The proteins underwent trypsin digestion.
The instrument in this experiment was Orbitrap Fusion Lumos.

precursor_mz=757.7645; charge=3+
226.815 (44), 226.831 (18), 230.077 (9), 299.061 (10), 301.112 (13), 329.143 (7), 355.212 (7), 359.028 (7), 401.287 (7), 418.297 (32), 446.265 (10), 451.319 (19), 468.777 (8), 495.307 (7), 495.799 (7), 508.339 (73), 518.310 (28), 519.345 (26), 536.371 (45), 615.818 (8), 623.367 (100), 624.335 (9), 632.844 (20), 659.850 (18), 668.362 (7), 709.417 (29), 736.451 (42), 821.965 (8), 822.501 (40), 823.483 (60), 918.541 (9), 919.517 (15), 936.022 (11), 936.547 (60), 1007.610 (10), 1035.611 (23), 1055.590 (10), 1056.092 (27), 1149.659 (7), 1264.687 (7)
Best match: (+304.21)-LTW(+3.99)LNVNDALSIDGK(+304.21) - 0.90
Formula: C89[13C]14H169N21[15N]4O31; Explained intensity: 65%; Bond coverage: 13 of 14; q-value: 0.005; Order taken from the database: A9-L10
Annotation:
ion	m/z
y(1)	451.319
y(2)	508.339
y(3)	623.367
y(4)	736.451
y(5)	823.483
y(7)	1007.610
b(1)	418.297
b(2)	519.345
b(3)	709.417
b(4)	822.501
b(5)	936.547
b(6)	1035.611
b(7)	1149.659
b(8)	1264.687
b(5)-H2O	918.541
b(5)-NH3	919.517
internal ND	230.077
internal NDA	301.112
internal VND	329.143